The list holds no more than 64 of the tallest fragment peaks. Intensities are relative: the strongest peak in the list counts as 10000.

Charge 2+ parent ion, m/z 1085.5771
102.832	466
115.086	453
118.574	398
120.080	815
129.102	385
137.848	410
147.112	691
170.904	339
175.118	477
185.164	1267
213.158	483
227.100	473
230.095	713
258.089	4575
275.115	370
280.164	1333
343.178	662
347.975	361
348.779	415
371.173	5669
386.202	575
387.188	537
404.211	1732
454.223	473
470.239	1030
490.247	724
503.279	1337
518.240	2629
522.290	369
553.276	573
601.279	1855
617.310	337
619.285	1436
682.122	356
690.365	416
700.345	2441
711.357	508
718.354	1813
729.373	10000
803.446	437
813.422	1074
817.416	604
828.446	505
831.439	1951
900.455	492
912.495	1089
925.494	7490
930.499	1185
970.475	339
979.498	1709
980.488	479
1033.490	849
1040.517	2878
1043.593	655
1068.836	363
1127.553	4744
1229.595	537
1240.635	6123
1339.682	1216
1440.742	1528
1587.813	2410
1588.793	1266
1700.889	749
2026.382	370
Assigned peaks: 147.11 y_1; 404.21 y_3; 503.28 y_4; 729.37 y_6; 828.45 y_7; 925.49 y_8; 1040.52 y_9; 1127.55 y_10; 1240.64 y_11; 1440.74 y_13; 1587.81 y_14; 1700.89 y_15; 979.50 y_17++; 213.16 b_2; 470.24 b_4; 831.44 b_7; 930.50 b_8; 1043.59 b_9; 129.10 y_1-H2O; 386.20 y_3-H2O; 387.19 y_3-NH3; 711.36 y_6-H2O; 813.42 b_7-H2O; 912.50 b_8-H2O; 185.16 a_2; 803.45 a_7; 227.10 int PE; 230.10 int PC(+57.02)-CO; 258.09 int PC(+57.02); 371.17 int LPC(+57.02); 454.22 int PEVQ; 518.24 int PC(+57.02)IF; 522.29 int PVPEV; 619.29 int PC(+57.02)IFT; 718.35 int PC(+57.02)IFTV; 120.08 imm(F)
Rank 1: VLPC(+57.02)IFTVLSDPVPEVQEK (very high)
PTMs: carbamidomethylation on C4 | Theoretical neutral mass: 2169.1391 Da | Precursor error: +0.2 ppm | Share of listed intensity explained: 79% | Cleavages seen: 14 of 18 | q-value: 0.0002 | Measured neutral mass: 2169.140 Da

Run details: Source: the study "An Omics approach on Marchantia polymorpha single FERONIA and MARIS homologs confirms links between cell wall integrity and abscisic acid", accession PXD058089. The sample material stems from Marchantia polymorpha. Recorded for this sample: run type: fraction series; material: thallus with rhizoids; pooled conditions: Tak-1, Tak-2, Mpfer-1, Mpmri-1; extract: strong cation exchange fractionation; fraction: SCX fraction 6. Proteolysis was carried out with trypsin. Instrument = Q Exactive Plus; fragmentation = HCD.